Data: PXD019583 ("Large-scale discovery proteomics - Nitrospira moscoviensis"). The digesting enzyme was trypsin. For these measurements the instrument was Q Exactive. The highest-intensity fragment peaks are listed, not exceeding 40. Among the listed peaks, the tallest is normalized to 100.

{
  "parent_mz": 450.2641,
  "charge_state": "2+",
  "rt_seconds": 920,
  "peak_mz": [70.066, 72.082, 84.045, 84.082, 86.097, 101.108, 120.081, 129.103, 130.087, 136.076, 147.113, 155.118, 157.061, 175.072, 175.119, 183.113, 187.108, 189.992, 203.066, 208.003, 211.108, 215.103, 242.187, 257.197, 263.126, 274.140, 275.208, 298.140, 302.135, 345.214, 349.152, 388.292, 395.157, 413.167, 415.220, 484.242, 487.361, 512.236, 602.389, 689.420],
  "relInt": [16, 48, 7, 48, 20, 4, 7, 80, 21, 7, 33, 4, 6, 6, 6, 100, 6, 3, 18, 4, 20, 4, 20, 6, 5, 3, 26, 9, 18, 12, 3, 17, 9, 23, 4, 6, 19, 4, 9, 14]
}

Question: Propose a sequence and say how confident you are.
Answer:
#1 [-17.0265]-QVSDVLKK (prob. 99%)

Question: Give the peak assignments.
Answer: y1 147.11; y2 275.21; y3 388.29; y4 487.36; y5 602.39; y6 689.42; y6^2 345.21; b2 211.11; b3 298.14; b4 413.17; b5 512.24; y1-18 129.10; y1-17 130.09; y2-18 257.20; b4-18 395.16; a1 84.05; a2 183.11; a5 484.24; SD-28 internal 175.07; VS internal 187.11; SD internal 203.07; DV internal 215.10; LK internal 242.19; VSD internal 302.14; SDVL internal 415.22; V immonium 72.08; K-17 immonium 84.08; L/I immonium 86.10; K immonium 101.11